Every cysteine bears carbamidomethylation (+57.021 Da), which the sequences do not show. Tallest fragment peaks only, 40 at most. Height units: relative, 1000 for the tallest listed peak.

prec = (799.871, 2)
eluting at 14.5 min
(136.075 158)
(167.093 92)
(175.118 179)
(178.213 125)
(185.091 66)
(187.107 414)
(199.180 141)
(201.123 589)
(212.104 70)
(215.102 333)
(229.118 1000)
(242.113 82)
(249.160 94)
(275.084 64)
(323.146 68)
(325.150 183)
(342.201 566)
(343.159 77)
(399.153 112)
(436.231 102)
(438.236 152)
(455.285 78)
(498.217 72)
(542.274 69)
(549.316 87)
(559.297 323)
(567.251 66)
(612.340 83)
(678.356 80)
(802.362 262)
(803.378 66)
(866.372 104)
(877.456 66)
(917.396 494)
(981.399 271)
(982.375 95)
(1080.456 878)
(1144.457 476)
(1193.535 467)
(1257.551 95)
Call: DLLLYDCM[Oxidation]PWTR
Match probability: 99%
Other candidates: none close
PTMs: oxidation on M8
Molecular formula: C71H107N17O21S2
Theoretical neutral mass: 1597.7269 Da
Explained intensity: 68%
Cleavages seen: 7 of 11
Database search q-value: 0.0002
Precursor neutral mass: 1597.727 Da
What each peak is:
136.075: Y immonium
175.118: y_1
201.123: a_2
229.118: b_2
342.201: b_3
455.285: b_4
542.274: y_4-NH3
559.297: y_4
802.362: y_6-CH4SO
866.372: y_6
917.396: y_7-CH4SO
981.399: y_7
1080.456: y_8-CH4SO
1144.457: y_8
1193.535: y_9-CH4SO
1257.551: y_9

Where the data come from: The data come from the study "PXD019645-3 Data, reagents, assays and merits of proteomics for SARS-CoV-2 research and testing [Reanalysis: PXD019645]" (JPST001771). Conditions of this sample: material: cells. Proteins were digested with trypsin. Mass spectrometer used: Orbitrap Fusion Lumos.